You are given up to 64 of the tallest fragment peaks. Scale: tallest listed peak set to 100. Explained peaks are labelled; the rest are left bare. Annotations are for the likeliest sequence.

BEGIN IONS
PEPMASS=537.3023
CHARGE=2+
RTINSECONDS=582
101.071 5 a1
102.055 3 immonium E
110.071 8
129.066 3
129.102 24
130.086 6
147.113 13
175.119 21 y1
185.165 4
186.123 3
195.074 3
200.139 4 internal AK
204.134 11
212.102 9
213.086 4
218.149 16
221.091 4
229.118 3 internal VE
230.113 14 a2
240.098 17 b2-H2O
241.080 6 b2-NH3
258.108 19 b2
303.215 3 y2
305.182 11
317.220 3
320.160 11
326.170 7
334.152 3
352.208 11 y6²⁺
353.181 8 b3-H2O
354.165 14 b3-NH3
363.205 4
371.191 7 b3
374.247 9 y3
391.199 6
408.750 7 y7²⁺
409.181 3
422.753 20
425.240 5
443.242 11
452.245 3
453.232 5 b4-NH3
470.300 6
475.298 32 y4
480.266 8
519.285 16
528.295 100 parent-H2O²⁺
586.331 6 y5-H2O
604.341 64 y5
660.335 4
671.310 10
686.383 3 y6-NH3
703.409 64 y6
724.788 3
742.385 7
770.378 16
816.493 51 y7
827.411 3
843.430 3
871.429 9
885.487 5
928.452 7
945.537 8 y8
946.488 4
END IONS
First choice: QEIVETAKR (0.99)
Mods: none; Elemental formula: C45H80N14O16; Theoretical neutral mass: 1072.5877 Da; Matched intensity: 62%; Bond coverage: 8 of 8; Protein's organism: Akkermansia muciniphila; Precursor neutral mass: 1072.590 Da

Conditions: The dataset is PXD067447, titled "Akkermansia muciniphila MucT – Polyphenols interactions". The sample was prepared from Akkermansia muciniphila ATCC BAA-835. Sample details: strain: MucT (ATCC BAA-835); material: cells; medium: basal medium; treatment: vehicle control; time: 21 h. Enzymatic digestion was performed using trypsin. MS/MS on Orbitrap Exploris 480, fragmentation by HCD.